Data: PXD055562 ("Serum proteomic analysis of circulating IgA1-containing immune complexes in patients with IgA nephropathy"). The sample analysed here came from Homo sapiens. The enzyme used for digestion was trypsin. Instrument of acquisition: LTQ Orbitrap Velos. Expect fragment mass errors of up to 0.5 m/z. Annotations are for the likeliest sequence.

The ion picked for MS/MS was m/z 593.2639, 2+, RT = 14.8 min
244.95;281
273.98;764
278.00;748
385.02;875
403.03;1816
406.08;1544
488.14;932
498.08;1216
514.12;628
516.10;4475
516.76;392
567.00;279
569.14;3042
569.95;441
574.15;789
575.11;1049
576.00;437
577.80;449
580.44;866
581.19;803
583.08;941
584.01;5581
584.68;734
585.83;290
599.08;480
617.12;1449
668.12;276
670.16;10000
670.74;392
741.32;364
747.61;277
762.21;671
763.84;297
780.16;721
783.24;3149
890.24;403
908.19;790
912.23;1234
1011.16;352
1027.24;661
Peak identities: 273.98 b3 | 278.00 y2 | 385.02 b4-H2O | 403.03 b4 | 406.08 y3 | 488.14 a5 | 498.08 b5-H2O | 514.12 y8(2+) | 516.10 b5 | 569.14 y4 | 569.95 y4 isotope | 584.01 p-H2O(2+) | 599.08 b6-H2O | 617.12 b6 | 670.16 y5 | 762.21 b7-H2O | 780.16 b7 | 783.24 y6 | 890.24 b8-H2O | 908.19 b8 | 912.23 y7 | 1011.16 b9 | 1027.24 y8
Call: TGDEITYQCR
Reliability: 0.99
Formula: C48H76N14O19S
Precursor mass error: +0.1 ppm
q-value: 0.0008
Source protein: Complement factor H (CFH, P08603)
Protein positions: 286-295
Order not shown by the fragments: T1-G2